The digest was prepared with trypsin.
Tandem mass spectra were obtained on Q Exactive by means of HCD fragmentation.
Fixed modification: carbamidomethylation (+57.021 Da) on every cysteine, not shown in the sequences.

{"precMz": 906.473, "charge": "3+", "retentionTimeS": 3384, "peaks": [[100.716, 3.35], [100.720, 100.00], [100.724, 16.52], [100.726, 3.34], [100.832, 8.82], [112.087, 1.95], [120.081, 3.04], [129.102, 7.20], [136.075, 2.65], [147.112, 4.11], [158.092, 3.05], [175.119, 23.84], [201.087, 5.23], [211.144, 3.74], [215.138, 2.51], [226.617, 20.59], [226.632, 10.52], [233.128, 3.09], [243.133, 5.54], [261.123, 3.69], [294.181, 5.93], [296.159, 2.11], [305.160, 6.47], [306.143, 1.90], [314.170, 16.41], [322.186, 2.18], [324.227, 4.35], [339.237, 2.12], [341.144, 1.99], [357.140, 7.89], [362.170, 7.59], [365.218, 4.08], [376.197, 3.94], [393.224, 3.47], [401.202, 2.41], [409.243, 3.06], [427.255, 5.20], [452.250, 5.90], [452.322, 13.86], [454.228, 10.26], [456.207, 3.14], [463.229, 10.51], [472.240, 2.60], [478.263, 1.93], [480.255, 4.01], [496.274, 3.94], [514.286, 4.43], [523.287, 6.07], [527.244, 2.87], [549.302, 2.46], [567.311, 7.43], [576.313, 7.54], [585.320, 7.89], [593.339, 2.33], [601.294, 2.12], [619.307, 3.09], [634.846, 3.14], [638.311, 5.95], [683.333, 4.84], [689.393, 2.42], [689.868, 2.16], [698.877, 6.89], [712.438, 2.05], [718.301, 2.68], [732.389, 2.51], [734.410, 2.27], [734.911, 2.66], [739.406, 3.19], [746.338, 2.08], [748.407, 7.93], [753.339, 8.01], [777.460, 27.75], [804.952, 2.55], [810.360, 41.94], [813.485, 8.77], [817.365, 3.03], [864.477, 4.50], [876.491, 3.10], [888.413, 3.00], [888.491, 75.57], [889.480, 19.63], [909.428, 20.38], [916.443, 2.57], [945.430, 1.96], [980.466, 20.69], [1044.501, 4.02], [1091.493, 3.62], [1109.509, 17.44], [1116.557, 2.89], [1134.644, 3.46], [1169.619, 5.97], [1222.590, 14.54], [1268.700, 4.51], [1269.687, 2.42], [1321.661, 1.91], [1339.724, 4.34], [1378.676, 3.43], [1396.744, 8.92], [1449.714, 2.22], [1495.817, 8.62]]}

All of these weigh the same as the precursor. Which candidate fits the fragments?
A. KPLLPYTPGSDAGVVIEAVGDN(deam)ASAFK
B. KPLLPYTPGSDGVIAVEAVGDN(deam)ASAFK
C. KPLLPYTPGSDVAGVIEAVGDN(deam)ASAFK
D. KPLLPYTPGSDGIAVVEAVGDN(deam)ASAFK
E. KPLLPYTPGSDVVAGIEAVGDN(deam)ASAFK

Final answer: C, KPLLPYTPGSDVAGVIEAVGDN(deam)ASAFK.

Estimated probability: 0.99
Labelled peaks:
mz,ion
810.360,y8
980.466,y10
909.428,y9
1109.509,y11
314.170,internal IEA
1222.590,y12
452.322,b4
1396.744,b14
813.485,b7
1495.817,b15
753.339,y7
748.407,b15^2+
357.140,internal PGSD
362.170,internal PYT
576.313,b11-H2O^2+
129.102,y1-H2O
698.877,b14^2+
523.287,y5
1169.619,b11
638.311,y6
294.181,y2
452.250,y4
324.227,internal PLL
1339.724,b13
147.112,y1
365.218,y3
1091.493,y11-H2O
1378.676,y14
739.406,b15-H2O^2+
456.207,internal PGSDV
634.846,b12^2+
120.081,F immonium
527.244,internal PGSDVA
136.075,Y immonium
804.952,b16^2+
1449.714,y15
689.868,b14-H2O^2+
339.237,b3
296.159,internal IEA-H2O
712.438,b6
1321.661,y13
306.143,internal SAF